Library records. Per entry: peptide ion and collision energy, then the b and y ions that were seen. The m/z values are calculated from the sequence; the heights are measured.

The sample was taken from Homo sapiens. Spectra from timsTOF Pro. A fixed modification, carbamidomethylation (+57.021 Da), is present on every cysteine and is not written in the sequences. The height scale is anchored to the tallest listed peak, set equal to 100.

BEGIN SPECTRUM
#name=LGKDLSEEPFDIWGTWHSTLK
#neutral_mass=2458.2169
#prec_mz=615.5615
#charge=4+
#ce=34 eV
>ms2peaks
527.319(100.0) (b5);585.336(69.3) (y5)
614.351(35.0) (b6);672.341(82.5) (y11++)
743.393(52.5) (b7);745.875(54.7) (y12++)
771.415(43.1) (y6);794.388(41.6) (b14++)
794.401(76.7) (y13++);872.436(62.1) (b8)
872.462(27.7) (y7);929.484(47.4) (y8)
969.489(40.1) (b9);1115.563(15.3) (y9)
END SPECTRUM

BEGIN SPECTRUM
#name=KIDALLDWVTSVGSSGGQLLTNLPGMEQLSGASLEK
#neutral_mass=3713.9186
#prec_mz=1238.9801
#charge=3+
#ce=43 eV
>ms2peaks
604.330(87.7) (y6);654.419(43.9) (b6)
673.835(84.7) (y13++);691.362(52.1) (y7)
769.445(63.3) (b7);804.446(81.6) (y8)
955.525(27.5) (b8);964.510(58.2) (b19++)
1054.593(36.7) (b9);1061.547(62.3) (y10)
1072.057(83.7) (y21++);1115.573(81.6) (y22++)
1155.641(44.9) (b10);1185.139(45.9) (b23++)
1280.650(41.8) (y26++);1331.174(55.1) (y27++)
1341.741(27.5) (b12);1346.662(9.2) (y13)
1459.746(100.0) (y14)
END SPECTRUM

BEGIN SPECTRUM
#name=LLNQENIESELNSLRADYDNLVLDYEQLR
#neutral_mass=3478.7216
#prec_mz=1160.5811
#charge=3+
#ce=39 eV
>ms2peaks
288.203(86.9) (y2);416.262(67.3) (y3)
598.320(45.8) (b5);708.367(22.4) (y5)
823.394(100.0) (y6);954.489(50.5) (b8)
1035.547(84.1) (y8);1155.590(39.3) (y19++)
1386.688(46.7) (b24++)
END SPECTRUM

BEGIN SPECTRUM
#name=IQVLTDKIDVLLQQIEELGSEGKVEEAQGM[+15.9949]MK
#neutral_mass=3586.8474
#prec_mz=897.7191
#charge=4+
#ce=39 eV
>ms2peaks
242.150(33.2) (b2);454.302(59.5) (b4)
482.210(34.2) (y4);563.329(65.8) (b10++)
670.377(32.1) (b6);676.413(58.4) (b12++)
720.329(40.5) (y13++);748.840(30.5) (y14++)
804.472(64.7) (b14++);805.382(33.2) (y15++)
934.424(43.7) (y17++);939.391(42.6) (y8)
990.966(47.9) (y18++);1054.996(51.1) (y19++)
1119.025(100.0) (y20++);1166.554(51.1) (y10)
1175.567(33.2) (y21++);1238.735(21.6) (b11)
1351.820(5.3) (b12)
END SPECTRUM

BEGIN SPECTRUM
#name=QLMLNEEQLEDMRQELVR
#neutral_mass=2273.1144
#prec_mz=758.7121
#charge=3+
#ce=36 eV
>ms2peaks
242.150(20.5) (b2);373.190(80.1) (b3)
387.271(100.0) (y3);466.261(78.9) (y7++)
486.274(25.0) (b4);516.314(60.3) (y4)
523.774(39.1) (y8++);588.296(60.3) (y9++)
644.373(48.7) (y5);644.838(52.6) (y10++)
708.867(54.5) (y11++);773.388(44.2) (y12++)
837.909(37.8) (y13++);879.911(46.1) (b14++)
894.931(71.8) (y14++);931.514(23.1) (y7)
944.432(68.6) (b15++);951.473(80.8) (y15++)
1016.993(88.5) (y16++);1050.509(28.9) (b17++)
1073.535(41.0) (y17++)
END SPECTRUM

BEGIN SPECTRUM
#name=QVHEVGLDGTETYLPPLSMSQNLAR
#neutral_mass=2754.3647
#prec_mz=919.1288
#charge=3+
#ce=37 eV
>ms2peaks
439.722(26.5) (b8++);473.283(36.8) (y4)
583.278(33.2) (b11++);593.304(22.5) (b5)
607.322(100.0) (y11++);633.802(21.3) (b12++)
715.333(36.4) (b13++);771.875(24.5) (b14++)
878.437(65.2) (b8);906.446(32.0) (y8)
1165.548(21.7) (b11);1213.636(24.9) (y11)
1542.743(20.6) (b14)
END SPECTRUM

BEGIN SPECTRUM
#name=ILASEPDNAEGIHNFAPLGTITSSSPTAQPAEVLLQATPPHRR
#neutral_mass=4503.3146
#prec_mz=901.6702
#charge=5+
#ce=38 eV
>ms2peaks
298.213(71.4) (b3);514.287(100.0) (b5)
565.332(48.6) (y4);792.952(57.1) (y14++)
892.500(8.6) (y16++);943.024(67.6) (y17++)
973.984(81.9) (b19++);991.550(85.7) (y18++)
1024.508(84.8) (b20++);1035.066(66.7) (y19++)
1078.582(33.3) (y20++);1679.802(31.4) (b16)
END SPECTRUM

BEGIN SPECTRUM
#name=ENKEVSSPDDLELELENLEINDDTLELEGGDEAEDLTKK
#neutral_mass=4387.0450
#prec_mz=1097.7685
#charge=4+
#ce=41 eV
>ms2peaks
600.299(100.0) (b5);687.331(92.5) (b6)
702.846(63.6) (y13++);728.844(81.3) (b13++)
774.363(22.4) (b7);849.907(64.5) (b15++)
914.428(86.0) (b16++);971.450(65.4) (b17++)
1027.992(53.3) (b18++);1046.482(86.9) (y19++)
1092.513(56.1) (b19++);1101.469(61.7) (b10)
1103.024(65.4) (y20++);1105.537(19.6) (y10)
1167.545(51.4) (y21++);1281.109(97.2) (y23++)
1533.728(56.1) (y14)
END SPECTRUM

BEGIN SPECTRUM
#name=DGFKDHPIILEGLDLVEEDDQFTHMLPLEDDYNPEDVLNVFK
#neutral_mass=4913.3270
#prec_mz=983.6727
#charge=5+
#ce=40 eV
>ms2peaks
294.181(39.7) (y2);455.725(45.7) (b8++)
507.293(31.0) (y4);512.267(57.1) (b9++)
530.787(100.0) (y9++);568.809(100.0) (b10++)
587.809(66.8) (y10++);633.330(50.5) (b11++)
661.841(52.2) (b12++);832.438(28.8) (b15++)
834.472(30.4) (y7);881.972(42.4) (b16++)
910.442(23.9) (b8);953.957(59.8) (y16++)
963.515(31.5) (y8);1023.526(19.6) (b9)
1060.567(28.3) (y9);1136.610(35.9) (b10)
1174.610(41.3) (y10);1190.071(23.4) (b21++)
1504.721(30.4) (b26++);1567.728(35.3) (y13)
END SPECTRUM

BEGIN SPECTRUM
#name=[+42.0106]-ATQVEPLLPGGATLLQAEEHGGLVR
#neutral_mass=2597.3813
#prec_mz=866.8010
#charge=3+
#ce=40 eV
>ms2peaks
343.161(100.0) (b3);442.230(93.3) (b4)
501.314(23.7) (y5);571.272(46.6) (b5)
638.373(21.7) (y6);668.325(22.9) (b6)
711.889(41.5) (y13++);767.416(45.8) (y7)
775.918(36.0) (y15++);781.409(18.6) (b7)
804.429(35.2) (y16++);852.955(89.7) (y17++)
894.493(44.3) (b8);896.458(17.4) (y8)
909.497(32.8) (y18++);966.039(36.4) (y19++)
967.496(34.0) (y9);1014.565(66.4) (y20++)
1079.087(37.2) (y21++);1095.554(11.9) (y10)
1128.621(33.6) (y22++);1208.638(11.1) (y11)
1321.722(19.0) (y12);1704.903(35.2) (y17)
END SPECTRUM